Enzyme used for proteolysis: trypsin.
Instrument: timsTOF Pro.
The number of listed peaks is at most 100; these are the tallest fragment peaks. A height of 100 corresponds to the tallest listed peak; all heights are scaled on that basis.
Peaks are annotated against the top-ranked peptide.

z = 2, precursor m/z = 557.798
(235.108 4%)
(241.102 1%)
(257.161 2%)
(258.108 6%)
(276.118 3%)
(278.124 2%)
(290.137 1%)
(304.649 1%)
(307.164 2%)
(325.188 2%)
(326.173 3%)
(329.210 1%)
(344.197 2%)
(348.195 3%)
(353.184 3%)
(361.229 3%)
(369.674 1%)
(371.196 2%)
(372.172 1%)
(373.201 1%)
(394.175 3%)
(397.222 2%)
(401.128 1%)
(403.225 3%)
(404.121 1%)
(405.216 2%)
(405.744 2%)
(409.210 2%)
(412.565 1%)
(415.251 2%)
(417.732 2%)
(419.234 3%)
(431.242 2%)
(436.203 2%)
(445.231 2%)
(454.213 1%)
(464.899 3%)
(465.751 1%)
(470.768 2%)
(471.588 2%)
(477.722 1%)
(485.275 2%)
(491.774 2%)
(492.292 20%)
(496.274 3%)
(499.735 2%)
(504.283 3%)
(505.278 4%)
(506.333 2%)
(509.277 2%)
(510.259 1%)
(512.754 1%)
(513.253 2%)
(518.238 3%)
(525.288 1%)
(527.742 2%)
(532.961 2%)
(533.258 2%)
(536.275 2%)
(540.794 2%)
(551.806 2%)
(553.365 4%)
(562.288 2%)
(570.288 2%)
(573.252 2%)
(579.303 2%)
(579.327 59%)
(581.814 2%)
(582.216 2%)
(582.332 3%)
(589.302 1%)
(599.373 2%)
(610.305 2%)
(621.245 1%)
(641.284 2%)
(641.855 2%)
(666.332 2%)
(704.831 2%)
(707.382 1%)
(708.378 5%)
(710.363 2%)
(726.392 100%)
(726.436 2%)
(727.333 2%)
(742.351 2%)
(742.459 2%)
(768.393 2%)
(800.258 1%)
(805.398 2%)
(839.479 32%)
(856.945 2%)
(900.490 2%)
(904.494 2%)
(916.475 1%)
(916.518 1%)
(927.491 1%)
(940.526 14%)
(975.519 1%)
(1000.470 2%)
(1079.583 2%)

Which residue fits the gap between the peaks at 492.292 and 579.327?
Taking the difference yields 87.035, in agreement with serine (S), residue mass 87.032.

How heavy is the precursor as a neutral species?
(m/z − 1.00728) × 2 = 1113.581 Da.

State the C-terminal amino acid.
R, that is, arginine.

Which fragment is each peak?
int(FS)	235.108
y2-NH3	257.161
b3-H2O	258.108
b3	276.118
int(LFS)	348.195
b4-H2O	371.196
int(SFAV)	405.216
y8(2+)	470.768
y4	492.292
y9-H2O(2+)	505.278
b5	536.275
y5	579.327
y6-H2O	708.378
y6	726.392
y7	839.479
y8	940.526

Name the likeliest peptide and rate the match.
SSTLFSFAVR (confidence 99%)

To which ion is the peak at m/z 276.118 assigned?
The signal at m/z 276.118 is annotated b3: the first 3 residues (SST), charge 1+.

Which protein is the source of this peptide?
Clathrin heavy chain (EDS130_LOCUS16062, A0A814IJC9, Adineta ricciae), residues 212 to 221 (other genes whose proteins hold it: 4).

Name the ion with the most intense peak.
The peak at m/z 726.392 belongs to y6, i.e. the last 6 residues (FSFAVR), charge 1+.